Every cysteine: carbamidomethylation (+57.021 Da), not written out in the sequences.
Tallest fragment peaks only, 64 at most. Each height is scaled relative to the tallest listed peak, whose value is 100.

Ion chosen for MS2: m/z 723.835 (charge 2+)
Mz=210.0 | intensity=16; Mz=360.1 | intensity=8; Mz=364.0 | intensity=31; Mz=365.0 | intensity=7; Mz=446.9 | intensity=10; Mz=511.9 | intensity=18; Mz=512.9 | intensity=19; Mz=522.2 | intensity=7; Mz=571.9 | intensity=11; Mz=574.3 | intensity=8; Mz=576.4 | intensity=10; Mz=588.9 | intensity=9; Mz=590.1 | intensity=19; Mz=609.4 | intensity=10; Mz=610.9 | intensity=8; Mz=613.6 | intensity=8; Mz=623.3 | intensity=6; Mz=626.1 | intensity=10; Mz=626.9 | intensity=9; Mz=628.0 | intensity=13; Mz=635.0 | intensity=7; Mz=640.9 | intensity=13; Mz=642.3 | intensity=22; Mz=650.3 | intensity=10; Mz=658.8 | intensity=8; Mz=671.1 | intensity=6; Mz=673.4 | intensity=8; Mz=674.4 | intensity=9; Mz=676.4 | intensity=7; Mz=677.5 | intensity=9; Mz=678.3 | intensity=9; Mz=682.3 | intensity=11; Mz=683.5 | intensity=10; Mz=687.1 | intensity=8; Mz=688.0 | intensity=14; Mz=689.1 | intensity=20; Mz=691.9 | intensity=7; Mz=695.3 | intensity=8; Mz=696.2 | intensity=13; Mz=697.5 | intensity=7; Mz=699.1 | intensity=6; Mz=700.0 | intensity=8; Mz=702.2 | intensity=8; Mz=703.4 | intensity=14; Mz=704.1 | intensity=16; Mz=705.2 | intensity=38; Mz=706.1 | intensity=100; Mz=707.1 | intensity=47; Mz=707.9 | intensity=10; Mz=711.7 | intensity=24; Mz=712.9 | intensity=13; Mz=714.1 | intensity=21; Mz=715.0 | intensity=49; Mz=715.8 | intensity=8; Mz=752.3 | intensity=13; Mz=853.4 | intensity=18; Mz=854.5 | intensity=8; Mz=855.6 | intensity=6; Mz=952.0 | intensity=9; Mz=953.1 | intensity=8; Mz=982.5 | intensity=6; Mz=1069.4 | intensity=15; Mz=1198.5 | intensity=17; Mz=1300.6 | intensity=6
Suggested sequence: FTESETEFSELK, probability 0.99
Mods: none; Molecular formula: C64H95N13O25; Calculated mass: 1445.6562 Da; Bond coverage: 8 of 11; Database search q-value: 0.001; Measured neutral mass: 1445.655 Da; Residues the ladder does not order: F8-L11
Peak identities: 623.3 is y5, 752.3 is y6, 853.4 is y7, 982.5 is y8, 1069.4 is y9, 1198.5 is y10, 650.3 is y11++, 695.3 is b6, 1300.6 is b11, 360.1 is b3-H2O, 576.4 is b5-H2O, 715.0 is prec-H2O++, 854.5 is y7 isotope

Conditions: Digest: trypsin. MS/MS fragmentation: CID. Fragment m/z values are accurate only to about 0.5.